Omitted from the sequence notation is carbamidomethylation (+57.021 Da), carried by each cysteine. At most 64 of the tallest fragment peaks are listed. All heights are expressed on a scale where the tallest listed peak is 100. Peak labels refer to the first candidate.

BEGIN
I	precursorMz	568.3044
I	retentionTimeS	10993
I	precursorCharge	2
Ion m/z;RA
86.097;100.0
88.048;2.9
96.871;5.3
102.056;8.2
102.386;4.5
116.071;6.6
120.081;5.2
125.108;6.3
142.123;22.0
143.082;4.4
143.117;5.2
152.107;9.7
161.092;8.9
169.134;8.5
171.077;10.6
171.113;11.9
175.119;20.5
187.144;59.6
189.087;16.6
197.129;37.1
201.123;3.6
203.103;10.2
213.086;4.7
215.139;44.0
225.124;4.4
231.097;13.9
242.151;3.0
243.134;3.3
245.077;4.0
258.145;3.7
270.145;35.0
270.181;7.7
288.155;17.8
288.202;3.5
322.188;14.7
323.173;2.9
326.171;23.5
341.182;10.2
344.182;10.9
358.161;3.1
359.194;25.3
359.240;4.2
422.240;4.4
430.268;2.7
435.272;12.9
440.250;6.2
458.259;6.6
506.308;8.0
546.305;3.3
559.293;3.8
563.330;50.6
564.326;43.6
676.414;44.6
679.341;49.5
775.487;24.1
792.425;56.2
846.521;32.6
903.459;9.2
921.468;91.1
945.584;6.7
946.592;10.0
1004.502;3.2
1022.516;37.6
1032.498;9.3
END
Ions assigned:
86.10  imm L/I
921.47  y7
187.14  a2
792.43  y6
679.34  y5
215.14  b2
1022.52  y8
197.13  b2-H2O
326.17  b3-H2O
175.12  y1
322.19  y2
231.10  internal-TE
435.27  y3
344.18  b3
203.10  internal-TE-CO
903.46  y7-H2O
102.06  imm E
120.08  imm F
213.09  internal-TE-H2O
225.12  internal-EL-H2O
245.08  internal-DE
559.29  p-H2O++
546.31  y4-H2O
243.13  internal-EL
1004.50  y8-H2O
358.16  internal-ELD
Proposed peptide: LTELDELFR
Probability correct: 0.99
Modified residues: none
Intensity explained: 56%
Bonds covered: 7 of 8
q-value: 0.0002
Residues whose order the peaks leave open: D5-E6
Probably co-isolated: STVAVLGFALR (2+, m/z 567.34): b2 189.09, b3 288.16, y2 288.20, b4 359.19, y3 359.24, b5 458.26, y4 506.31, y5 563.33, y6 676.41, y7 775.49, y8 846.52, y9 945.58

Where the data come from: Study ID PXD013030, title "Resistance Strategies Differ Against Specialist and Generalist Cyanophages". The sample: organism: Synechococcus; treatment: cyanophage infection. Protease: trypsin. Measured on Q Exactive (HCD).